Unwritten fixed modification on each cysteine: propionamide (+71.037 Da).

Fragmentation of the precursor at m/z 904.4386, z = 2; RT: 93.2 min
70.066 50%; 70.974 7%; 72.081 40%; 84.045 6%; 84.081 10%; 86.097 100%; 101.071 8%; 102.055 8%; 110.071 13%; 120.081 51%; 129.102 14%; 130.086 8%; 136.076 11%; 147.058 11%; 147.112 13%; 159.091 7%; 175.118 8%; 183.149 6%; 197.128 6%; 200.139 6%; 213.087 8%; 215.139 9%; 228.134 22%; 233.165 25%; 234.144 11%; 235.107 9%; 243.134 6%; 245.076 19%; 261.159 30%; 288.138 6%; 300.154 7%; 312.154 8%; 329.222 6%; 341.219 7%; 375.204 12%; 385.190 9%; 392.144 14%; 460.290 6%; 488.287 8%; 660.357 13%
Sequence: EDFLNICIEPDTISK (90%)
Mods: only the fixed ones
Calculated monoisotopic mass: 1806.8710 Da
From protein: Acylglycerol kinase, mitochondrial (AGK, Q53H12)
Residues: 328-342
Peak assignments: {"y1": 147.112, "y2": 234.144, "y6": 660.357, "b2": 245.076, "b3": 392.144, "y1-H2O": 129.102, "y1-NH3": 130.086, "a1": 102.055, "TI-H2O internal": 197.128, "LN-CO internal": 200.139, "PD internal": 213.087, "TI internal": 215.139, "LN internal": 228.134, "FL-CO internal": 233.165, "IE internal": 243.134, "FL internal": 261.159, "IC internal": 288.138, "LNI internal": 341.219, "FLN internal": 375.204, "FLNI internal": 488.287, "immonium P": 70.066, "immonium E-H2O": 84.045, "immonium K-NH3": 84.081, "immonium L/I": 86.097, "immonium F": 120.081}

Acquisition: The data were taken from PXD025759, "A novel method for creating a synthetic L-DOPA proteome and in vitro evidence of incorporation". The sample derives from Homo sapiens. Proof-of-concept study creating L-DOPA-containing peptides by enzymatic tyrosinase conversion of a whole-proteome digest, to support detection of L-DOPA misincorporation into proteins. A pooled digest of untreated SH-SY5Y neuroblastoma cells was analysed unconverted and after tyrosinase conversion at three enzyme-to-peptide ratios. For digestion, trypsin was used. Data were collected on Q Exactive.